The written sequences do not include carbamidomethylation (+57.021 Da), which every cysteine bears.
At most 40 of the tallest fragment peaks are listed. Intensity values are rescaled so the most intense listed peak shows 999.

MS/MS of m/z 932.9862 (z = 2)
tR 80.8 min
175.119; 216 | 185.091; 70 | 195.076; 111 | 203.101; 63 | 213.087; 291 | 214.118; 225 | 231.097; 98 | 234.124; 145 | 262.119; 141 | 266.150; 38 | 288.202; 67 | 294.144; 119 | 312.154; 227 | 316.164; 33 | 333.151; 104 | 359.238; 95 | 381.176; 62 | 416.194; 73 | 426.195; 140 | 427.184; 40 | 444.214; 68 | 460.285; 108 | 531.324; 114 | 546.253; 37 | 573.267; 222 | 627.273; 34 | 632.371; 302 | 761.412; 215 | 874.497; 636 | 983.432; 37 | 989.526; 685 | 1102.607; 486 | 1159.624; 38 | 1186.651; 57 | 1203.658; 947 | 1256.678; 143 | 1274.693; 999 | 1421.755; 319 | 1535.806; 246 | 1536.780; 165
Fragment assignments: y1 175.119, y2 288.202, y3 359.238, y4 460.285, y5 531.324, y6 632.371, y7 761.412, y8 874.497, y9 989.526, y10 1102.607, y11 1203.658, y12 1274.693, y13 1421.755, y14 1535.806, b2 231.097, y12-H2O 1256.678, b2-H2O 213.087, b3-H2O 312.154, b4-H2O 426.195, b4-NH3 427.184, b5-H2O 573.267, a2 203.101, int. VN 214.118, int. NF-CO 234.124, int. NF 262.119
Peptide: ETVNFATLDLETATAIR (confident, 99%)
Modified residues: none | Molecular formula: C81H133N21O29 | Share of listed intensity explained: 87% | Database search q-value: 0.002 | Protein match: Phosphoenolpyruvate carboxylase (SAMN04488557_3110, A0A1I7NRU6) | Residues: 402-418 | Precursor neutral mass: 1863.958 Da | Termini: one end was not made by the enzyme | Order not fixed by the main ion series: E1-T2

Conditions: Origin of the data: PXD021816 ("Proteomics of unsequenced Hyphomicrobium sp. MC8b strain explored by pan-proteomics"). Species of origin: Hyphomicrobium sp. MC8b. Sample conditions: strain: MC8b; material: cells; medium: mineral minimal medium; time: exponential phase; genome: PRJEB40967. Digest: trypsin. Note that the instrument was Q Exactive HF.